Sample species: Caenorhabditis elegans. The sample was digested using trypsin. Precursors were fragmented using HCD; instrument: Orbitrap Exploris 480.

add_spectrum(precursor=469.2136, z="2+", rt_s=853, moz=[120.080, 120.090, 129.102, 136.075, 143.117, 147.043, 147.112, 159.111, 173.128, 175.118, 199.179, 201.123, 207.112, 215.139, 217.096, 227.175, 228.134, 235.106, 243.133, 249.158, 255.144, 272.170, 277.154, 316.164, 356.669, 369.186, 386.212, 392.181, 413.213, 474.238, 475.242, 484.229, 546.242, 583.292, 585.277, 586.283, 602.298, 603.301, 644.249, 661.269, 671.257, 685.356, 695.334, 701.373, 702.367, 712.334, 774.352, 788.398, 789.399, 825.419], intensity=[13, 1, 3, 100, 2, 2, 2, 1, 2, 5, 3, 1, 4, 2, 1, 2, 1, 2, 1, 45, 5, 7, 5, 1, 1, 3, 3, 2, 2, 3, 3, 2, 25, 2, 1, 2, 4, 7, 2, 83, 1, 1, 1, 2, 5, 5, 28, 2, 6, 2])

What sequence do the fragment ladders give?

For the precursor at m/z 469.2136 in charge state 2+, the neutral mass is 936.413 Da.

The y ladder begins at 19.018 (water plus a proton) and is read from the C-terminus:
y1 175.118: +156.100 = R
y2 272.170: +97.052 = P
y3 386.212: +114.042 = N
y4 546.242: +160.030 = C(+57.02)
y5 661.269: +115.027 = D
y6 774.352: +113.083 = L/I
Subtract the last y ion from the whole peptide (MH+): 163.07 = Y

b ladder from the N-terminus, baseline proton = 1.007:
b2 277.154: +276.147 = a gap consistent with L/I + Y
b3 392.181: +115.027 = D

Result: YLDC[+57.0215]NPR, 936.412 Da (calculated). The masses do not tell L from I, so that choice is not read from the ladders.

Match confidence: firm
Peak identities: 136.08 imm(Y); 175.12 y1+; 249.16 a2+; 255.14 y2-NH3+; 272.17 y2+; 277.15 b2+; 369.19 y3-NH3+; 386.21 y3+; 392.18 b3+; 546.24 y4+; 661.27 y5+; 774.35 y6+